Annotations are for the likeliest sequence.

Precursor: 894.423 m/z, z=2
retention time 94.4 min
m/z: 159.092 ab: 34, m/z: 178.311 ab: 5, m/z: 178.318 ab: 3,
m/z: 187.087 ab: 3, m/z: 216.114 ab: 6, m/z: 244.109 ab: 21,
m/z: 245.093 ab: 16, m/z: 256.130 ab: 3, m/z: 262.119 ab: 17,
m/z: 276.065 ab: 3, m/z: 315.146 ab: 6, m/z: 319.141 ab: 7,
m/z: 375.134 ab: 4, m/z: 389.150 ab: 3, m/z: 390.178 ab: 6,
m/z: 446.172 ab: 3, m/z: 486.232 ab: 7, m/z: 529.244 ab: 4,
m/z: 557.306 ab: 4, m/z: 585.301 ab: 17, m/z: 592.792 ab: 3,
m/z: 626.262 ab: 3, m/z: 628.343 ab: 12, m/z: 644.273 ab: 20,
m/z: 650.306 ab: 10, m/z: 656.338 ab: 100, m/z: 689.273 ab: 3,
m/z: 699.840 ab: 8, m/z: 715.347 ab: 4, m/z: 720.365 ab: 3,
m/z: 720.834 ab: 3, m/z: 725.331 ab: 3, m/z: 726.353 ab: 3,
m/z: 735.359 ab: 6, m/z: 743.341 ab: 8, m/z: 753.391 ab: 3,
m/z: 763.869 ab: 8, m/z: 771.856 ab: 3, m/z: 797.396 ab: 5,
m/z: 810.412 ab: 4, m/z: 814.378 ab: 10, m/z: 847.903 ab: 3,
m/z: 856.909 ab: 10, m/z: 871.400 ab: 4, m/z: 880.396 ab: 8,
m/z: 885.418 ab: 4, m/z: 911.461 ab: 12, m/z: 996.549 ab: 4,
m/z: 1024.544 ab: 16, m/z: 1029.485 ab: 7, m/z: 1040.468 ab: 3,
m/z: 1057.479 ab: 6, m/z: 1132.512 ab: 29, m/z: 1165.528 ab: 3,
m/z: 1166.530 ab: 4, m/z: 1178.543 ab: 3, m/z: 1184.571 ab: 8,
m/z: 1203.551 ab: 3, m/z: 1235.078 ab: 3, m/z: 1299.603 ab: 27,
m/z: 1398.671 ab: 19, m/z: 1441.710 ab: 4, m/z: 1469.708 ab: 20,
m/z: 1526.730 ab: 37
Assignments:
| m/z | ion |
|---|---|
| 262.119 | y2 +WG |
| 319.141 | y3 +G |
| 390.178 | y4 +A |
| 1132.512 | y11 |
| 1203.551 | y12 +A |
| 486.232 | b4 |
| 585.301 | b5 +V |
| 656.338 | b6 +A |
| 753.391 | b7 +P |
| 810.412 | b8 +G |
| 911.461 | b9 +T |
| 1024.544 | b10 +L |
| 1184.571 | b11 +C(cam) |
| 592.792 | b11^2 |
| 1299.603 | b12 +D |
| 650.306 | b12^2 |
| 1398.671 | b13 +V |
| 699.840 | b13^2 |
| 1469.708 | b14 +A |
| 735.359 | b14^2 |
| 1526.730 | b15 +G |
| 763.869 | b15^2 |
| 856.909 | b16^2 +W |
| 244.109 | y2-H2O |
| 726.353 | b14-H2O^2 |
| 847.903 | b16-H2O^2 |
| 557.306 | a5 |
| 628.343 | a6 |
| 996.549 | a10 |
| 1441.710 | a14 |
| 885.418 | p-H2O^2 |
| 256.130 | int. PGT |
| 276.065 | int. C(cam)D |
| 315.146 | int. AGW |
| 375.134 | int. C(cam)DV |
| 389.150 | int. LC(cam)D |
| 446.172 | int. C(cam)DVA |
| 529.244 | int. PGTLC(cam) |
| 644.273 | int. PGTLC(cam)D |
| 159.092 | Imm-W |
Match: VDRDVAPGTLC(cam)DVAGWG [near certain, 99%]
Modifications: carbamidomethylation on C11
Formula: C76H118N22O26S
Intensity explained: 81%
Cleavages seen: 13 of 16
From protein: Complement factor D (CFD, P00746)
Protein's organism: Homo sapiens
Precursor neutral mass: 1786.831 Da
Peptide ends: one end was not made by the enzyme
Stretches of unproven order: V1-D4

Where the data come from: Source species: Homo sapiens. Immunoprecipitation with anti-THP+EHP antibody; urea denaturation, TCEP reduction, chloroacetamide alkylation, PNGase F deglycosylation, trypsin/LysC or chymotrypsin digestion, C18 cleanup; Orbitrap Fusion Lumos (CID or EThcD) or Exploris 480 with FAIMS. Experimental condition: method: Orbitrap Fusion Lumos, trypsin digest, EThcD. Protease used: trypsin. MS2 fragmentation method: HCD.